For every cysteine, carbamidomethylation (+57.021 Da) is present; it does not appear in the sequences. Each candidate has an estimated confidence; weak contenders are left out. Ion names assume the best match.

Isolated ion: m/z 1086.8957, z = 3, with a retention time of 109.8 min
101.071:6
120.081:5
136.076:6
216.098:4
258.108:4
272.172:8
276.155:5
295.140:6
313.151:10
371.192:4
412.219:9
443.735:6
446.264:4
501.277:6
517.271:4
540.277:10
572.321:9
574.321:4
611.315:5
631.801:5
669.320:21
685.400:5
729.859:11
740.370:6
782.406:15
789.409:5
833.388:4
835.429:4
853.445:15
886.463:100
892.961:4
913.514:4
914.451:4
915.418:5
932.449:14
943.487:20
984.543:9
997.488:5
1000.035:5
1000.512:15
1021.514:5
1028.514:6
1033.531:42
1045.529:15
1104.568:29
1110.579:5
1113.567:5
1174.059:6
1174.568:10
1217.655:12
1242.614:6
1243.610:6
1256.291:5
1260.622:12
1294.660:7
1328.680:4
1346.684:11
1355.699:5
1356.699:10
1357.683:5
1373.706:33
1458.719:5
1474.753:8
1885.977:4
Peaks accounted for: y2 +EK 276.155, y4 +AV 446.264, y5 +Q 574.321, y8 +GSA 789.409, y9 +P 886.463, y9++ 443.735, y10 +F 1033.531, y10++ 517.271, y11 +A 1104.568, y12 +L 1217.655, y13 +E 1346.684, y14 +Q 1474.753, y18 1885.977, y18++ 943.487, y19++ +I 1000.035, b9 932.449, b10 +I 1045.529, b12 +SQ 1260.622, b13 +I 1373.706, y13-H2O 1328.680, b9-NH3 915.418, b10-NH3 1028.514, b12-H2O 1242.614, b13-H2O 1355.699, int SQ 216.098, int QE 258.108, int PSQ-H2O 295.140, int PSQ 313.151, int QEL 371.192, int PSQV 412.219, int PSQVQ 540.277, int PSQVQE 669.320, imm. Q 101.071, imm. F 120.081, b12-H2O iso1 1243.610
Sequence: FLAGSQDNVISQIPSQVQELAFPGSAQAVEK
Posterior probability: 99%
Other possibilities: none found
Modifications: none
Monoisotopic mass: 3257.6568 Da
Cleavage: one end was not made by the enzyme

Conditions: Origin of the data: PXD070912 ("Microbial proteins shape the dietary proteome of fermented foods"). Sample details: material: tempeh; extract: SDS lysate, S-Trap tryptic peptides. The sample was digested using trypsin. Data were collected with HCD fragmentation on Orbitrap Exploris 480.